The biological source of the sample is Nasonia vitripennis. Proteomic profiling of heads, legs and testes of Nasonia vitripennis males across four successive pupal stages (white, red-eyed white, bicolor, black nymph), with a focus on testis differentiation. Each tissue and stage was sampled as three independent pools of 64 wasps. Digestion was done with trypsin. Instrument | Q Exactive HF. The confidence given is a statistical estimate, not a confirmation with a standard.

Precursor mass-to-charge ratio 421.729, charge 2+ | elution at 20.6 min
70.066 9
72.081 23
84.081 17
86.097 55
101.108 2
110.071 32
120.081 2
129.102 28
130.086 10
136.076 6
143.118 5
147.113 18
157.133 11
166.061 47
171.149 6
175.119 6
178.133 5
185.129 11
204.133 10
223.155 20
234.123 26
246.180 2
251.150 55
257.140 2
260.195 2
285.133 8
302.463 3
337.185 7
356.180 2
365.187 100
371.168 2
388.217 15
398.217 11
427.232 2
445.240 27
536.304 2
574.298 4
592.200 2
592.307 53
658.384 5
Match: IHFGPSGK - 0.99
Chemical formula: C39H59N11O10
Explained intensity: 74%
Backbone bonds with an ion: 6 of 7
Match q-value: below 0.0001
Observed mass: 841.443 Da
Order not fixed by the main ion series: P5-S6
What each peak is: immonium P 70.066 | immonium K-NH3 84.081 | immonium L/I 86.097 | immonium K 101.108 | immonium H 110.071 | immonium F 120.081 | y(1)-H2O 129.102 | y(1)-NH3 130.086 | y(1) 147.113 | y(2) 204.133 | a(2) 223.155 | b(2) 251.150 | internal HF-CO 257.140 | internal HF 285.133 | y(7)-H2O^2 356.180 | y(7)^2 365.187 | y(4) 388.217 | b(3) 398.217 | y(5)-H2O 427.232 | y(5) 445.240 | y(6)-H2O 574.298 | y(6) 592.307